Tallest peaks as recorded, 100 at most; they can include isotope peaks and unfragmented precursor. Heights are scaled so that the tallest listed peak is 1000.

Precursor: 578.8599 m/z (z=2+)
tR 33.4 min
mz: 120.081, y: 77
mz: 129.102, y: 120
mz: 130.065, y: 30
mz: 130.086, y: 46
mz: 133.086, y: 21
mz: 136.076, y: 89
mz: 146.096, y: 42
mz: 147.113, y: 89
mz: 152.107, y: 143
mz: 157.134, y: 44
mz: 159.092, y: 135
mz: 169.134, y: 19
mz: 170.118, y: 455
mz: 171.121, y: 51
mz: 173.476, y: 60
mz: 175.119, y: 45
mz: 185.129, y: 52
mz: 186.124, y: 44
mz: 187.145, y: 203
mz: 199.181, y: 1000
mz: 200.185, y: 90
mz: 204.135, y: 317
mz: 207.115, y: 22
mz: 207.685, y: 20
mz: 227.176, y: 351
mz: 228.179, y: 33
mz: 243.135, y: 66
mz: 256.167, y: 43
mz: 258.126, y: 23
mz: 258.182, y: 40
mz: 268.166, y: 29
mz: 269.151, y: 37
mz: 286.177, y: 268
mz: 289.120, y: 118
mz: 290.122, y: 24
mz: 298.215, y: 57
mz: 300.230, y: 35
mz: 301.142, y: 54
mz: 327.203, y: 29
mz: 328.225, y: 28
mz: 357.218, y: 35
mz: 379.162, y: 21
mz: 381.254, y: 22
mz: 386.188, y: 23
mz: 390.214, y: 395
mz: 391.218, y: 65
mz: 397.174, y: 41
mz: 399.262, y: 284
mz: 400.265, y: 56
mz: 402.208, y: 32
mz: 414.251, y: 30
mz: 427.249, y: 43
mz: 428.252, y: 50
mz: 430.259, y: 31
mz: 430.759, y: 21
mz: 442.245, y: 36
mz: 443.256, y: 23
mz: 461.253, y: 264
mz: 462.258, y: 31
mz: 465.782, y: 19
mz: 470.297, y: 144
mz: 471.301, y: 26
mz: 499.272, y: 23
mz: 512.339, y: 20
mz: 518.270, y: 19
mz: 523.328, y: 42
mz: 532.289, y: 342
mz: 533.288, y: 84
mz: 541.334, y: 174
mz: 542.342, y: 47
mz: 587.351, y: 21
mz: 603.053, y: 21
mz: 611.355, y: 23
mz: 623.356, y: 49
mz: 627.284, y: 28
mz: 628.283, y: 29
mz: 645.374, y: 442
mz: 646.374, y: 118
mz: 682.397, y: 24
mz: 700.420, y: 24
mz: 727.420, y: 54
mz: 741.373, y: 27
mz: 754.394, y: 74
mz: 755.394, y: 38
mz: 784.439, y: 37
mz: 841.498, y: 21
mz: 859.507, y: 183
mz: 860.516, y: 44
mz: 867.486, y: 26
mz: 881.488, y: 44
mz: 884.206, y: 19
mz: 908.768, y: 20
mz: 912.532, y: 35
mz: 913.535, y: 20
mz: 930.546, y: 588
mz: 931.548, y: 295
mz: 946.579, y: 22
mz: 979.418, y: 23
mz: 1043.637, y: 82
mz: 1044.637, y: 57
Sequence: IIAK[+86.0368]LAAWGK (confidence 90%)
Chemical formula: C56H93N13O13; Precursor mass error: +3.2 ppm; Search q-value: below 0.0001; Source protein: V-type proton ATPase subunit H (Atp6v1h, Q8BVE3); Precursor neutral mass: 1155.705 Da; Order taken from the database: none
Peak annotations:
- 129.102: y1-H2O
- 130.086: y1-NH3
- 147.113: y1
- 157.134: int IA-CO
- 159.092: imm W
- 185.129: int IA
- 186.124: y2-H2O
- 199.181: a2
- 200.185: a2 iso1
- 204.135: y2
- 227.176: b2
- 228.179: b2 iso1
- 256.167: int LAA
- 258.126: int AW
- 258.182: int AK[+86.0368]-CO
- 286.177: int AK[+86.0368]
- 298.215: b3
- 300.230: int K[+86.0368]L-CO
- 328.225: int K[+86.0368]L
- 390.214: y3
- 391.218: y3 iso1
- 399.262: int IAK[+86.0368]
- 400.265: int IAK[+86.0368] iso1
- 430.259: y7^2+
- 430.759: y7^2+ iso1
- 442.245: int LAAW
- 461.253: y4
- 462.258: y4 iso1
- 465.782: y8^2+
- 470.297: int AK[+86.0368]LA
- 471.301: int AK[+86.0368]LA iso1
- 532.289: y5
- 533.288: y5 iso1
- 645.374: y6
- 646.374: y6 iso1
- 859.507: y7
- 860.516: y7 iso1
- 930.546: y8
- 931.548: y8 iso1
- 1043.637: y9
- 1044.637: y9 iso1

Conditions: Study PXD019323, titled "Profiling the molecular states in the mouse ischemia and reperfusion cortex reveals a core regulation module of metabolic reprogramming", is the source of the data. Sample from Mus musculus. Digestion was done with trypsin. The measurements used Q Exactive Plus as the mass spectrometer and HCD for fragmentation.